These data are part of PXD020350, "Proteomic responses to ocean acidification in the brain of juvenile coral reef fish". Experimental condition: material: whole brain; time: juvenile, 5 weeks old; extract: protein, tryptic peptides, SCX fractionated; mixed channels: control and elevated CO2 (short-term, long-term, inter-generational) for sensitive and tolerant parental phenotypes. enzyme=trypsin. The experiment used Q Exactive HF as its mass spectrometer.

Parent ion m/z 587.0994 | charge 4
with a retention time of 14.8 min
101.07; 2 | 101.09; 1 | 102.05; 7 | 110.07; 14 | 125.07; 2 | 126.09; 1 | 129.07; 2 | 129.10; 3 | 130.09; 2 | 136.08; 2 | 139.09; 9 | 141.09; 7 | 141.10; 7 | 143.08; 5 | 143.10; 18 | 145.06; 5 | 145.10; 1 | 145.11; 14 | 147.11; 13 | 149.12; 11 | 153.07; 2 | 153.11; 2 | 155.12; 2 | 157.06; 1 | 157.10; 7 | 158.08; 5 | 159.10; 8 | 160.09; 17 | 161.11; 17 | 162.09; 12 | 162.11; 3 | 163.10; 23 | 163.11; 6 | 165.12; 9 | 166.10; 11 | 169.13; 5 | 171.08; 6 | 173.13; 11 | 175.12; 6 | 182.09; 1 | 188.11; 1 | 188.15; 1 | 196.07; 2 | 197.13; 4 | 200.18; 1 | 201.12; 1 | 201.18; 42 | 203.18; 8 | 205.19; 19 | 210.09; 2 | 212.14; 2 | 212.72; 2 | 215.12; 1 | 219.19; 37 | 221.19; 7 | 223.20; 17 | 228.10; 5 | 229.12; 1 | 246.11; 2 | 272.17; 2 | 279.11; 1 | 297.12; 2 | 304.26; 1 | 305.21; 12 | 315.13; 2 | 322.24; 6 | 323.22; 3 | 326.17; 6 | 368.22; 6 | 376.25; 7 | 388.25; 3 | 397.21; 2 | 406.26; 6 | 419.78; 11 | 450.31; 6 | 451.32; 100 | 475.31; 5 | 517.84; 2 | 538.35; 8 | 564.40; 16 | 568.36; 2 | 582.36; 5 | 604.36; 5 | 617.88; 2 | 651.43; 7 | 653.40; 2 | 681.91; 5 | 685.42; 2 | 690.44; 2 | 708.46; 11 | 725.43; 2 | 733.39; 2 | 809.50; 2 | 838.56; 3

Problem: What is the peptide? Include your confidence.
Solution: (+304.21)-TK(+304.21)PVEAAGSSTGSIK(+304.21)
Match confidence: 0.99

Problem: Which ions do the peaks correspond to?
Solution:
102.05,imm E
228.10,int STG-H2O
246.11,int STG
305.21,intact tag
326.17,int PVE
397.21,int PVEA
406.26,b1
419.78,b2++
451.32,y1
517.84,b4++
564.40,y2
582.36,b5++
617.88,b6++
651.43,y3
653.40,b7++
681.91,b8++
690.44,y4-H2O
708.46,y4
725.43,b9++
809.50,y5
838.56,b2

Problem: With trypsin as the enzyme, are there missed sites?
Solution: Missed cleavages: none.

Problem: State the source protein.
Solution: Cortactin (A0A3Q1FUY5), residues 300 to 314.